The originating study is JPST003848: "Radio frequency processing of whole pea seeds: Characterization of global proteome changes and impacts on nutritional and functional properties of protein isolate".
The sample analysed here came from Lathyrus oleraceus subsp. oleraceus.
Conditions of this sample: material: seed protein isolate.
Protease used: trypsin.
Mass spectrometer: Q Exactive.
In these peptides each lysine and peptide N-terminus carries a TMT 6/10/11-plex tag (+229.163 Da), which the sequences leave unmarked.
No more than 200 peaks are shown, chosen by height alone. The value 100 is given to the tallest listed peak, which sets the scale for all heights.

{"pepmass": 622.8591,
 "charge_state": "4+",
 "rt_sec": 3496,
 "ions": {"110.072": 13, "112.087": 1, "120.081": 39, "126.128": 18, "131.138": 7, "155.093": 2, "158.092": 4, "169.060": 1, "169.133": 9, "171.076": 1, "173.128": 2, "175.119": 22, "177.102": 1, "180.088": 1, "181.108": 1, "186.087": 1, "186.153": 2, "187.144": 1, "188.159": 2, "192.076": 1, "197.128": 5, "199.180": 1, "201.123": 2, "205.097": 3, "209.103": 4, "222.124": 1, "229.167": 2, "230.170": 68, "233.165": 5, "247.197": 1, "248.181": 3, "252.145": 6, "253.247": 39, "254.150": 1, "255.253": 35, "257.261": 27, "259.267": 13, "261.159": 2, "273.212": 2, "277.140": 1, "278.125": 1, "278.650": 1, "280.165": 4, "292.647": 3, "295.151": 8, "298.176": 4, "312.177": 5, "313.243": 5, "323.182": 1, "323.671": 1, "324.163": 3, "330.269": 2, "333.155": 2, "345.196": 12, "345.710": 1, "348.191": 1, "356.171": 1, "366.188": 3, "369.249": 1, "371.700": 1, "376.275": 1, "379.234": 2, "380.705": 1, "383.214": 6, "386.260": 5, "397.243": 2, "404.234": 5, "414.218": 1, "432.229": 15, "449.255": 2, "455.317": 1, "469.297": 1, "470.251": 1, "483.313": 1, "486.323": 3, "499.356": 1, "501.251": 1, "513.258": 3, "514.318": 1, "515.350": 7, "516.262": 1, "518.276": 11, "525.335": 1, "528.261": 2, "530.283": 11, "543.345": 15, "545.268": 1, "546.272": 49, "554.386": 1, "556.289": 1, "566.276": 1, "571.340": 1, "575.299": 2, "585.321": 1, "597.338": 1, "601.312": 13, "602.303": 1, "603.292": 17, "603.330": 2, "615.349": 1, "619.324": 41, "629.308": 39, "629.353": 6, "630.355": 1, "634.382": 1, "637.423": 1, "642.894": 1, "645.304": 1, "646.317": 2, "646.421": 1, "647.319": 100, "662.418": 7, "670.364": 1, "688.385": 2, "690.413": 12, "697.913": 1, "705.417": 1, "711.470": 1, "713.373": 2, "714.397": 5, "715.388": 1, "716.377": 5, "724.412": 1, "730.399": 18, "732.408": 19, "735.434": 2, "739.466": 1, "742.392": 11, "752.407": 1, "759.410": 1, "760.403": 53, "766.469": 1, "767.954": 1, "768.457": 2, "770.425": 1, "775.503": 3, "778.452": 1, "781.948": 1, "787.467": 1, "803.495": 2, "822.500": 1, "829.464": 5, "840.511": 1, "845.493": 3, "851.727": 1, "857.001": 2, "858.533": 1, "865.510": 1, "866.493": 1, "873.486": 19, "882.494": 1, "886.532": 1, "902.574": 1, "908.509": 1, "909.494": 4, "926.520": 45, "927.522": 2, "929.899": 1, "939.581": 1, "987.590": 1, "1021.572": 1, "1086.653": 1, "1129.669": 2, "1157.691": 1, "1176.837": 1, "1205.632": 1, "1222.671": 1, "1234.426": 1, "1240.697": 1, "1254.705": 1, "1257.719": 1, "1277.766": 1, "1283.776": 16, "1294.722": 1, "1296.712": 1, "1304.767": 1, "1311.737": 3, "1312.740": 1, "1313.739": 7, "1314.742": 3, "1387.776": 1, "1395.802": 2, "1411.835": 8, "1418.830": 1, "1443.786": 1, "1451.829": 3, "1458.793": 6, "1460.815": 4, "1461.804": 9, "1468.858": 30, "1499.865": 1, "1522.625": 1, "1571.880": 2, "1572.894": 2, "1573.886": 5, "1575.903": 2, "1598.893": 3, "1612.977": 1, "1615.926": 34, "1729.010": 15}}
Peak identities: 175.12 (y1); 312.18 (y2); 383.21 (y3); 530.28 (y4); 629.35 (y5); 730.40 (y6); 829.46 (y7); 926.52 (y8); 1283.78 (y9); 1411.84 (y10); 1468.86 (y11); 1615.93 (y12); 1729.01 (y13); 345.20 (b1); 432.23 (b2); 546.27 (b3); 647.32 (b4); 760.40 (b5); 873.49 (b6); 1205.63 (b9); 781.95 (b10^2); 158.09 (y1-NH3); 295.15 (y2-NH3); 366.19 (y3-NH3); 513.26 (y4-NH3); 713.37 (y6-NH3); 908.51 (y8-H2O); 909.49 (y8-NH3); 697.91 (y10-NH3^2); 1451.83 (y11-NH3); 1598.89 (y12-NH3); 414.22 (b2-H2O); 528.26 (b3-H2O); 629.31 (b4-H2O); 742.39 (b5-H2O); 404.23 (a2); 518.28 (a3); 619.32 (a4); 732.41 (a5); 845.49 (a6); 169.13 (internal PV-CO); 173.13 (internal VT-CO); 177.10 (internal FG-CO); 181.11 (internal AH-CO); 186.09 (internal GQ); 197.13 (internal PV); 201.12 (internal VT); 205.10 (internal FG); 209.10 (internal AH); 233.17 (internal LF-CO); 261.16 (internal LF); 280.17 (internal PVT-H2O); 298.18 (internal PVT); 333.16 (internal FGQ); 348.19 (internal TVF); 356.17 (internal FAH); 397.24 (internal PVTV); 455.32 (internal KP); 486.32 (internal QK); 543.35 (internal GQK); 554.39 (internal KPV); 615.35 (internal PVTVFA); 690.41 (internal FGQK); 110.07 (imm H); 112.09 (imm R-NH3); 120.08 (imm F); 230.17 (intact tag); 126.13 (reporter ion); 131.14 (reporter ion); 630.36 (y5 iso1); 927.52 (y8 iso1)
Rank 1: DSNTLLFGQKPVTVFAHR (confident)
Monoisotopic mass: 2487.4004 Da
Cleavages seen: 17 of 17
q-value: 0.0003
Order not fixed by the main ion series: none